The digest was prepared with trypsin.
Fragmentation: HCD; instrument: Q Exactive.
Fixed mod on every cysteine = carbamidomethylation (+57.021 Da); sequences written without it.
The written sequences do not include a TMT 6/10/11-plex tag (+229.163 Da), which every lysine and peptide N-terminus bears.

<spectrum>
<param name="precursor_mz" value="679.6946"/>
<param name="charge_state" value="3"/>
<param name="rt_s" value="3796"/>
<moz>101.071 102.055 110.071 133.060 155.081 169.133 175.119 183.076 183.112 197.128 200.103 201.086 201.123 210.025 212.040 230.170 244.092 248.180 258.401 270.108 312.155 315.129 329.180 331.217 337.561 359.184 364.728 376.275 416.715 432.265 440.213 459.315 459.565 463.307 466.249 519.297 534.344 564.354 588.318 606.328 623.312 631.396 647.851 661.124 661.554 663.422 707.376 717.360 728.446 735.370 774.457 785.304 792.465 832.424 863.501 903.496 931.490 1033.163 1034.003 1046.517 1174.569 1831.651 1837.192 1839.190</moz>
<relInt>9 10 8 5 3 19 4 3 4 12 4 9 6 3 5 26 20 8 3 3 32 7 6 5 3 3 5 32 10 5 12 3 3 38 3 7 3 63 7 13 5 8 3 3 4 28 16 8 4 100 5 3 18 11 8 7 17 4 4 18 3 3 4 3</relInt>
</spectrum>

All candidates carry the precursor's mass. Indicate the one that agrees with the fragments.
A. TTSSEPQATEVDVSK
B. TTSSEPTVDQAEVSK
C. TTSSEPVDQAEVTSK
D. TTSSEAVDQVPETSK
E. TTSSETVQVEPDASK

C
Totals of matched b and y ions: 8 for A, 8 for B, 15 for C, 8 for D and 8 for E.

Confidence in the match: 0.99
Fragment matches: b5 (735.370), y3 (564.354), y2 (463.307), int PVD (312.155), y1 (376.275), y4 (663.422), tag ion (230.170), int DQ (244.092), int PV-28 (169.133), b8 (1046.517), y5 (792.465), b7 (931.490), y11-18^2 (707.376), b4 (606.328), int PVDQ (440.213), int PV (197.128), b6 (832.424), immonium E (102.055), int AE (201.086), immonium Q (101.071), b5-18 (717.360), y6 (863.501), b3 (519.297), a7 (903.496), int DQA (315.129), b4-18 (588.318), int VT (201.123), b1 (331.217), b2 (432.265), y5-18 (774.457), int QA (200.103), int VT-18 (183.112), b9 (1174.569), int AE-18 (183.076)